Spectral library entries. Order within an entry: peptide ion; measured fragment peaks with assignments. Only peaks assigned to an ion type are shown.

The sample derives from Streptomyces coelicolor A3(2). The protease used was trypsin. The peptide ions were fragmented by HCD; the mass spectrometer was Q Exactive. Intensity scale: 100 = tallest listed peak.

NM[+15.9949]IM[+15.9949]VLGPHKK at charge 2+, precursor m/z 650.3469
110.071	100	imm. H
129.101	64	y1-H2O
130.085	23	y1-NH3
147.112	29	y1
198.086	10	b2-CH4SO
262.084	43	b2
275.205	7	y2
311.169	8	b3-CH4SO
375.163	5	b3
412.262	6	y3
420.230	5	internal GPHK
509.317	6	y4
566.332	17	y5
679.416	17	y6
778.489	10	y7
861.522	28	y8-CH4SO
925.518	7	y8
974.597	8	y9-CH4SO
1038.601	7	y9
Posterior probability: 99%

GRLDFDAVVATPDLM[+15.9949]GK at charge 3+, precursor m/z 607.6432
120.080	15	imm. F
129.101	17	y1-H2O
130.085	8	y1-NH3
143.117	9	internal AV-CO
147.112	10	y1
171.111	10	internal AV
173.091	6	internal AT
185.091	14	internal PD-CO
186.122	4	y2-H2O
197.101	13	b2-NH3
204.133	13	y2
213.085	27	internal PD
214.129	7	b2
287.169	20	y3-CH4SO
314.132	5	internal TPD
326.168	15	internal PDL
338.668	13	y6 2+
351.166	15	y3
388.187	5	b7 2+
400.253	16	y4-CH4SO
442.237	25	b4
464.250	14	y4
473.202	8	internal PDLM[+15.9949]
515.279	8	y5-CH4SO
579.275	8	y5
589.308	5	b5
612.330	37	y6-CH4SO
676.328	39	y6
704.330	100	b6
713.377	11	y7-CH4SO
747.373	8	a7
775.367	90	b7
784.413	10	y8-CH4SO
830.401	5	y8-H2O
846.439	36	a8
848.417	13	y8
874.434	64	b8
883.484	5	y9-CH4SO
945.505	8	a9
947.480	6	y9
973.502	8	b9
Posterior probability: 99%